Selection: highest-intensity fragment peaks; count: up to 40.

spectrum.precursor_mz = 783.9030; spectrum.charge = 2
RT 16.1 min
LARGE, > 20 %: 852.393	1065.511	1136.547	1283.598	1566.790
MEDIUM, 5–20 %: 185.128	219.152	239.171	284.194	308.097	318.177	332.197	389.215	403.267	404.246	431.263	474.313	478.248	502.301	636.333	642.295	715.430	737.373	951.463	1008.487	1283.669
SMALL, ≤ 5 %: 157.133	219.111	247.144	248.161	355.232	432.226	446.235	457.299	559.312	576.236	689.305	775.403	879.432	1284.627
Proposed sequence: IAVFAGGVDTSATETK [high, 99%]
PTMs: none
Formula: C68H111N17O25
Monoisotopic mass: 1565.7937 Da
Error: -1.4 ppm
Intensity explained: 79%
Order not fixed by the main ion series: I1-A2, T10-A12, T13-E14, T15-K16
Peaks accounted for:
mz,ion
157.133,a2+
185.128,b2+
219.111,internal FA
247.144,internal VF
248.161,y2+
284.194,b3+
389.215,internal AVFA
403.267,a4+
431.263,b4+
478.248,y4+
502.301,b5+
737.373,y7+
775.403,precursor-NH3++
852.393,y8+
951.463,y9+
1008.487,y10+
1065.511,y11+
1136.547,y12+
1283.598,y13+
1566.790,precursor+

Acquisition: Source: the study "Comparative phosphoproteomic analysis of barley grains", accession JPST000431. Experimental condition: organism: Hordeum vulgare; material: seed embryo; extract: phosphopeptide enrichment (HAMMOC). Digestion was done with trypsin. Instrument | TripleTOF 5600.